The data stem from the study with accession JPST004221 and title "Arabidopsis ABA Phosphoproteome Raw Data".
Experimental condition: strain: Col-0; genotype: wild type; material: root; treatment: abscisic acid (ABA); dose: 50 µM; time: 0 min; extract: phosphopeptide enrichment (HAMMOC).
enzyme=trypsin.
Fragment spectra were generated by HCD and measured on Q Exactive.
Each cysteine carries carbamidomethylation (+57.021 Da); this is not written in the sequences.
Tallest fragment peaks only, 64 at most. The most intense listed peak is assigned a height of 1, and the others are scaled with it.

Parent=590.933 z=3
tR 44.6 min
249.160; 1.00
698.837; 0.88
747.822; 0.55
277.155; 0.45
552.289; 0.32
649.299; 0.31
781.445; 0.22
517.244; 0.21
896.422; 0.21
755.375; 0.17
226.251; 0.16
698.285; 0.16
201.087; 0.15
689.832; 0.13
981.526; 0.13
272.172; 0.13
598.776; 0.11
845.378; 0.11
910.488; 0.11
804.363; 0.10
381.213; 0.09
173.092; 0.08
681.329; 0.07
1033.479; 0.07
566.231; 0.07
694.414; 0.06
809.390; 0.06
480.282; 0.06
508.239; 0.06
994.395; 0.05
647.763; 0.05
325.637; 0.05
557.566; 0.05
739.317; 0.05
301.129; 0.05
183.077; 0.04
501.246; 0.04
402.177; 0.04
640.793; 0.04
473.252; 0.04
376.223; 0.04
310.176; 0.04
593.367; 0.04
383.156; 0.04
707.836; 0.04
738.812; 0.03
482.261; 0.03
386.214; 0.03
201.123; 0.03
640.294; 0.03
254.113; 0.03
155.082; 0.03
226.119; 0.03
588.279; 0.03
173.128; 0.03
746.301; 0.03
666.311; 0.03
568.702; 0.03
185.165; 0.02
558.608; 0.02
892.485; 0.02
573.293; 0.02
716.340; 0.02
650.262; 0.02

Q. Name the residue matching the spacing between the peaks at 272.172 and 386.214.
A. Observed 114.042, residue mass 114.043, matched to asparagine (N).

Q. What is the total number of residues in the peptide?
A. The peptide has 14 residues.

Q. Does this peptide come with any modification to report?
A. Yes, it is modified: phosphorylation on S11.

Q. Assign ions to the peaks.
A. y2 (272.172) | y3 (386.214) | y5 (650.262) | y5 2+ (325.637) | y8 (994.395) | y9 2+ (566.231) | y10 2+ (647.763) | y11 2+ (698.285) | y12 2+ (747.822) | y13 2+ (804.363) | b2 (277.155) | b3 (376.223) | y5-H3PO4 (552.289) | y6-H3PO4 (681.329) | y7-H3PO4 (809.390) | y8-H3PO4 (896.422) | y9-H3PO4 (1033.479) | y9-H3PO4 2+ (517.244) | y10-H3PO4 2+ (598.776) | y11-H3PO4 2+ (649.299) | y12-H3PO4 2+ (698.837) | y12-H2O 2+ (738.812) | y13-H3PO4 2+ (755.375) | a2 (249.160) | int(VT-CO) (173.128) | int(VT) (201.123) | int(YH) (301.129) | int(TYH) (402.177) | int(VTYH) (501.246) | y12-H2O 2+ isotope (739.317)

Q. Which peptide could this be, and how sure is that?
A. YLVTYHSQEPS(ph)NPR
How sure: 0.99

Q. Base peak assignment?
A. m/z 249.160: a2, the first 2 residues (YL), charge 1+, minus CO.

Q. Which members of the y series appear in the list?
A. y2, y3, y5, y8, y9, y10, y11, y12 and y13.

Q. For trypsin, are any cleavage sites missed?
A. Missed sites: 0.